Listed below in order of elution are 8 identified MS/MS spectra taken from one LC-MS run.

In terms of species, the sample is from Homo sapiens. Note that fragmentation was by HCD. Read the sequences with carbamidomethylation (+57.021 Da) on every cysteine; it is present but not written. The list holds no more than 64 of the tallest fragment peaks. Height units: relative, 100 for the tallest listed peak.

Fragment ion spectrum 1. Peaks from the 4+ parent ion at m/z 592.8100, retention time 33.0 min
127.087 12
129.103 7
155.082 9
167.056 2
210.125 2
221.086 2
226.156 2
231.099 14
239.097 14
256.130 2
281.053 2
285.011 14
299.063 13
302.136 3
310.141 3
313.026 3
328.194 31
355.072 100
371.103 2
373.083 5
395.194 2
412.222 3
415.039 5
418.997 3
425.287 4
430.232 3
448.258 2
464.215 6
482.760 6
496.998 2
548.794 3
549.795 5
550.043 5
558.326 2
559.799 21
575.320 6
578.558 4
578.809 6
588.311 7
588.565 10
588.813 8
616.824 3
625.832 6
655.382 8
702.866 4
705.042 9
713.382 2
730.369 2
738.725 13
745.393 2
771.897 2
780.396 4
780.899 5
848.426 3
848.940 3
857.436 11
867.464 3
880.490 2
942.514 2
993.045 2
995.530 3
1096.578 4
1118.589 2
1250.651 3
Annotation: y2 +PD = 231.10, y3 +A = 302.14, y4 +K = 430.23, y5 +K = 558.33, y6 +P = 655.38, y6(2+) = 328.19, y8 +PD = 867.46, y9(2+) +P = 482.76, y11 +PG = 1118.59, y11(2+) = 559.80, y15(2+) = 745.39, y21(3+) = 705.04, y22(3+) +T = 738.73, y23(4+) +P = 578.56, b2 +GP = 155.08, b3 +T = 256.13, b13 = 1250.65, b13(2+) = 625.83, b15(2+) +PG = 702.87, b18(2+) +PPD = 857.44, b22(3+) = 713.38, y4-H2O = 412.22, y16-H2O(2+) = 771.90, b13-H2O(2+) = 616.82, b18-H2O(2+) = 848.43, a2 = 127.09, precursor-H2O(4+) = 588.31, precursor-NH3(4+) = 588.57, internal PK = 226.16, internal PPD = 310.14, internal PKKA = 425.29, internal PGPPD = 464.22, y23(4+) iso1 = 578.81, precursor-NH3(4+) iso1 = 588.81
Proposed peptide: GPTGERPLAAGKDPGPPDPKKAPD, probable
From protein: Myosin light chain kinase 2, skeletal/cardiac muscle (MYLK2, Q9H1R3) | Protein positions: 23-46

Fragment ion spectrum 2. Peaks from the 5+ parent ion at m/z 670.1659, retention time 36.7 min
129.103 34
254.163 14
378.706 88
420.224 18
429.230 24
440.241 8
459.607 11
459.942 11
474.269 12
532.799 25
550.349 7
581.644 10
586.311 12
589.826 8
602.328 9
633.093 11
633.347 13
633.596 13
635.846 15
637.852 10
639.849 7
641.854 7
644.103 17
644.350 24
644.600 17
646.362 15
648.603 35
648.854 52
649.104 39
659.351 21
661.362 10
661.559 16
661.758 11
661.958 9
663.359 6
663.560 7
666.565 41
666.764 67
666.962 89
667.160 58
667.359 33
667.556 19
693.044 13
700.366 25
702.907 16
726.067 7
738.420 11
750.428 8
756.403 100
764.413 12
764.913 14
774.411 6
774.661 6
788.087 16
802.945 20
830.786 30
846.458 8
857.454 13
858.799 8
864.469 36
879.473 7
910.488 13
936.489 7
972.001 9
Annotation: y5 = 474.27, y6 +Q = 602.33, y7 +G = 659.35, y8 +P = 756.40, y8(2+) = 378.71, y9 +T = 857.45, y9(2+) = 429.23, y12(2+) +GEK = 586.31, y13(2+) +V = 635.85, y14(2+) +E = 700.37, y15(2+) +K = 764.41, y17(3+) +SQ = 581.64, y19(2+) +AE = 972.00, b2 +PR = 254.16, b5 +PAK = 550.35, b7 +AE = 750.43, b8 +E = 879.47, b8(2+) = 440.24, b9 +G = 936.49, b10(2+) +K = 532.80, b11(2+) +N = 589.83, b12(2+) +I = 646.36, b13(2+) +L = 702.91, b14(2+) +A = 738.42, b15(2+) +E = 802.95, b16(2+) +S = 846.46, b17(2+) +Q = 910.49, b19(3+) +KE = 693.04, b20(3+) +V = 726.07, b22(3+) +GE = 788.09, b23(3+) +K = 830.79, b24(3+) +T = 864.47, y1-H2O = 129.10, y9-H2O(2+) = 420.22, b12-NH3(2+) = 637.85, precursor-H2O(5+) = 666.57, precursor-NH3(5+) = 666.76, precursor-NH3(5+) iso1 = 666.96, precursor-NH3(5+) iso2 = 667.16, precursor-NH3(5+) iso3 = 667.36, y15(2+) iso1 = 764.91
Proposed peptide: PRPAKAEEGKNILAESQKEVGEKTPGQAGQAK, confident
From protein: Myosin light chain kinase 2, skeletal/cardiac muscle (MYLK2, Q9H1R3) | Protein positions: 188-219

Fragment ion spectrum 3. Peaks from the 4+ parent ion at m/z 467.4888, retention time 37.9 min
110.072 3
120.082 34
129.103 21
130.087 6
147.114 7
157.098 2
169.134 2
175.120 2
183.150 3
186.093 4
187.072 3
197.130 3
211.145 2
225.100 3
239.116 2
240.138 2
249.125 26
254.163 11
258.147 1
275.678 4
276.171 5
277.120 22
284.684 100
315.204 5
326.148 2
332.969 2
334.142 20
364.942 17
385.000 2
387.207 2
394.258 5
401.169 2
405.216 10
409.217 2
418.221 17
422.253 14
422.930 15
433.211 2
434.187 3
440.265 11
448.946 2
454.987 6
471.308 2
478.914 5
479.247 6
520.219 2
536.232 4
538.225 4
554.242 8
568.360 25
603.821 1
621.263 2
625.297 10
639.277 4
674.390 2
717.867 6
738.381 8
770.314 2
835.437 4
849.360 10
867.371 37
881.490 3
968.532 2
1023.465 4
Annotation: y1 +K = 147.11, y3 +PA = 315.20, y4 +R = 471.31, y5 +P = 568.36, y5(2+) = 284.68, y8 +PTD = 881.49, y11(2+) +THS = 603.82, y13(2+) +PM = 717.87, y13(3+) = 478.91, b2 +FE = 277.12, b3 +G = 334.14, b4 +V = 433.21, y1-H2O = 129.10, y1-NH3 = 130.09, y5-NH3(2+) = 276.17, a2 = 249.13, a4 = 405.22, internal GV = 157.10, internal VP-CO = 169.13, internal EG = 187.07, internal VP = 197.13, internal HS = 225.10, internal TH = 239.12, internal PR = 254.16, internal THS = 326.15, internal SPTD = 401.17, internal PRPA = 422.25, internal PMTHS = 554.24, imm H = 110.07, imm F = 120.08, y13(3+) iso1 = 479.25
Proposed peptide: FEGVPMTHSPTDPRPAK, confident
From protein: Myosin light chain kinase 2, skeletal/cardiac muscle (MYLK2, Q9H1R3) | Protein positions: 176-192

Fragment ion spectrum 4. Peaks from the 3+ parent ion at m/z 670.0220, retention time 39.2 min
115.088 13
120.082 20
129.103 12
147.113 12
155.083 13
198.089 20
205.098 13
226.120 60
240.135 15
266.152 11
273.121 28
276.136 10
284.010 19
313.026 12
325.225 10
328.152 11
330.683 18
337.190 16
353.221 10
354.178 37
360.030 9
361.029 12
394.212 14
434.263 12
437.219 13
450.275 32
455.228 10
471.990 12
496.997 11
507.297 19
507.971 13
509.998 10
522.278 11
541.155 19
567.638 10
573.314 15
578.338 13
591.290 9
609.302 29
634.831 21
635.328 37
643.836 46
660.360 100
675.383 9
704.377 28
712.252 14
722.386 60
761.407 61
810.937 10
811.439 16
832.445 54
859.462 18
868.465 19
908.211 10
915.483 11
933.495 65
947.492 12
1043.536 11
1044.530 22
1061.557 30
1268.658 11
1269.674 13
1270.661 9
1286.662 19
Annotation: y1 +K = 147.11, y4 +TSV = 434.26, y6 +PE = 660.36, y6(2+) = 330.68, y7 +T = 761.41, y8 +A = 832.45, y9 +T = 933.50, y10 +Q = 1061.56, y12 +PQ = 1286.66, y12(2+) = 643.84, y17(2+) = 868.47, b4 = 273.12, b8 = 609.30, b9 +L = 722.39, b11 +PQ = 947.49, y1-H2O = 129.10, y9-H2O = 915.48, y10-H2O = 1043.54, y10-NH3 = 1044.53, y10-H2O(2+) = 522.28, y12-H2O = 1268.66, y12-H2O(2+) = 634.83, y12-NH3(2+) = 635.33, y16-H2O(2+) = 810.94, y17-H2O(2+) = 859.46, b3-H2O = 198.09, b8-H2O = 591.29, b9-H2O = 704.38, internal GP = 155.08, internal PQ = 226.12, internal PAA = 240.14, internal PPA = 266.15, internal TPE = 328.15, internal PPAA = 337.19, internal PAAL = 353.22, internal PQQ = 354.18, internal PPAAL = 450.28, internal PQQT = 455.23, y16-H2O(2+) iso1 = 811.44
Proposed peptide: GSAGPPAALPQQTATPETSVK, confident
From protein: Myosin light chain kinase 2, skeletal/cardiac muscle (MYLK2, Q9H1R3) | Protein positions: 89-109

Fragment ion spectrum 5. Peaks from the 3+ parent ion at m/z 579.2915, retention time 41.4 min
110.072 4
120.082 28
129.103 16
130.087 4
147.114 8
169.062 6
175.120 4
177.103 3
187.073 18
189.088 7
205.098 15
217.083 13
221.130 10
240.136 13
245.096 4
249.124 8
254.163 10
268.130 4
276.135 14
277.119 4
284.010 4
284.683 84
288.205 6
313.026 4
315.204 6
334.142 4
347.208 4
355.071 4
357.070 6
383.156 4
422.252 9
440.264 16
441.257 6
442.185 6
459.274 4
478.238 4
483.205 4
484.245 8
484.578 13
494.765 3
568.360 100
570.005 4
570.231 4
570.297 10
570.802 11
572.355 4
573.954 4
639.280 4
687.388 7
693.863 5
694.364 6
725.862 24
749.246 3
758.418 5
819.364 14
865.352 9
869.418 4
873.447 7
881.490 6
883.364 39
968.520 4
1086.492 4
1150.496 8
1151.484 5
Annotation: y1 +K = 147.11, y3 +PA = 315.20, y5 +PR = 568.36, y5(2+) = 284.68, y8 +PTD = 881.49, y9 +S = 968.52, y13(2+) = 725.86, y13(3+) = 484.25, b2 +EG = 187.07, y1-H2O = 129.10, y1-NH3 = 130.09, y13-CH4SO(2+) = 693.86, b2-H2O = 169.06, b3-H2O = 268.13, b11-H2O = 1150.50, internal TD-CO = 189.09, internal TD = 217.08, internal PM[Oxidation] = 245.10, internal PR = 254.16, internal PRPA = 422.25, internal PM[Oxidation]TH = 483.21, imm H = 110.07, y13(3+) iso1 = 484.58, y13-CH4SO(2+) iso1 = 694.36
Proposed peptide: EGVPM[Oxidation]THSPTDPRPAK, probable
From protein: Myosin light chain kinase 2, skeletal/cardiac muscle (MYLK2, Q9H1R3) | Protein positions: 177-192

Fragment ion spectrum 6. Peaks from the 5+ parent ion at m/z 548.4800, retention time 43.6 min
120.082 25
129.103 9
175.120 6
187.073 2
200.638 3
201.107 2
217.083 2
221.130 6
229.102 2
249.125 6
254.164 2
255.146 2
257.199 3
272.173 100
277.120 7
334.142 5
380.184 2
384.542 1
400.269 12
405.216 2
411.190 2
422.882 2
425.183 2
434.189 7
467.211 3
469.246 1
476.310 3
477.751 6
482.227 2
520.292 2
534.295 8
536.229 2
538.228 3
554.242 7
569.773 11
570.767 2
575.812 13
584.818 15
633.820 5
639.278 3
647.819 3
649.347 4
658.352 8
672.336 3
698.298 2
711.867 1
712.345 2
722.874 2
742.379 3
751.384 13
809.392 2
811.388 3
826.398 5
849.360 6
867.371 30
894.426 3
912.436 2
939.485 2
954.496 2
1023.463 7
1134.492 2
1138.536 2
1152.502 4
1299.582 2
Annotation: y1 +R = 175.12, y2 +P = 272.17, y6 = 672.34, y7 +H = 809.39, y10 +PMT = 1138.54, y10(2+) = 569.77, y10(3+) = 380.18, y12(2+) +GV = 647.82, y13(2+) +E = 712.35, b2 +KK = 257.20, b2(2+) = 129.10, b9 = 954.50, b9(2+) = 477.75, b10(2+) +L = 534.30, b11(2+) +T = 584.82, b12(2+) +F = 658.35, b13(2+) +E = 722.87, b14(2+) +G = 751.38, y2-H2O = 254.16, y2-NH3 = 255.15, b11-H2O(2+) = 575.81, b12-H2O(2+) = 649.35, b14-H2O(2+) = 742.38, internal EG = 187.07, internal PM-CO = 201.11, internal SE = 217.08, internal TF-CO = 221.13, internal PM = 229.10, internal TF = 249.13, internal FE = 277.12, internal FEG = 334.14, internal PPSE = 411.19, internal PMTH = 467.21, internal PPSEA = 482.23, internal PMTHS = 554.24, imm F = 120.08
Proposed peptide: KKPPSEASELTFEGVPMTHSPTDPR, confident
From protein: Myosin light chain kinase 2, skeletal/cardiac muscle (MYLK2, Q9H1R3) | Protein positions: 165-189

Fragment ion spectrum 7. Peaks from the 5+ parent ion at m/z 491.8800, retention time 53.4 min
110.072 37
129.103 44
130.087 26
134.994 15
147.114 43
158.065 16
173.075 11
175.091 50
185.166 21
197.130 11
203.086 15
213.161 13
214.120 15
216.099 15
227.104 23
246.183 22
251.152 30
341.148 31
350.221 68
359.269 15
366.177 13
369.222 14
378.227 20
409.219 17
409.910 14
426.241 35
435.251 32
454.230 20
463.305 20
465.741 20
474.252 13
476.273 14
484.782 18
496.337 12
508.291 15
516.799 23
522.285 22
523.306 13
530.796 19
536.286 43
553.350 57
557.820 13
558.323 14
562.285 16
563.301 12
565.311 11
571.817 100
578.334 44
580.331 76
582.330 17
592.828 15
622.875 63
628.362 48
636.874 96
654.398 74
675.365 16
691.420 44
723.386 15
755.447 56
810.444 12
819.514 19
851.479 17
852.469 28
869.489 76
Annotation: y1 +K = 147.11, y2 +V = 246.18, y3 +I = 359.27, y9(2+) = 580.33, y10(2+) +L = 636.87, y13(3+) +WTL = 558.32, y1-H2O = 129.10, y1-NH3 = 130.09, y9-NH3(2+) = 571.82, y10-NH3(2+) = 628.36, b4-H2O = 508.29, imm H = 110.07
Proposed peptide: QLQRQEWTLLKVHYLCIVK, probable

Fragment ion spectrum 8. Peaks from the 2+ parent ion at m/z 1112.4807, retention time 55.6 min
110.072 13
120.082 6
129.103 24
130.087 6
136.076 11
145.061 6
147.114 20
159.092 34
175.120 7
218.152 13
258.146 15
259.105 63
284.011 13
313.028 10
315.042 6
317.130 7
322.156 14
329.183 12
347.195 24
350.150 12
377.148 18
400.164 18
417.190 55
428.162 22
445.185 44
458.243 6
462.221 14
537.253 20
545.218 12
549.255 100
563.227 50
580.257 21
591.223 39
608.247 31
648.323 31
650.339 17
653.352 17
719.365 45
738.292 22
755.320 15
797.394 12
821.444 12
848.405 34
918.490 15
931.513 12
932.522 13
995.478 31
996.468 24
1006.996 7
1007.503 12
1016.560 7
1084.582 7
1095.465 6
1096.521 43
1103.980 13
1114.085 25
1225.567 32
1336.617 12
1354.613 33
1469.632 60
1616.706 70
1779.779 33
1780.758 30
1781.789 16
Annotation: y1 +K = 147.11, y2 +A = 218.15, y3 +E = 347.20, y4 +D = 462.22, y5 +S = 549.26, y6 +V = 648.32, y7 +A = 719.37, y8 +E = 848.41, y9 +F = 995.48, y10 +T = 1096.52, y11 +E = 1225.57, y12 +E = 1354.61, y13 +D = 1469.63, y14 +F = 1616.71, y15 +Y = 1779.78, b2 +SG = 145.06, b3 +N = 259.11, b4 +W = 445.19, b5 +Y = 608.25, b6 +F = 755.32, y1-H2O = 129.10, y1-NH3 = 130.09, y3-H2O = 329.18, b4-NH3 = 428.16, b5-NH3 = 591.22, b6-NH3 = 738.29, a4 = 417.19, a5 = 580.26, internal AVS = 258.15, internal WY-CO = 322.16, internal WY = 350.15, imm F = 120.08, imm Y = 136.08, imm W = 159.09
Proposed peptide: SGNWYFDEETFEAVSDEAK, confident
From protein: Myosin light chain kinase 2, skeletal/cardiac muscle (MYLK2, Q9H1R3) | Protein positions: 496-514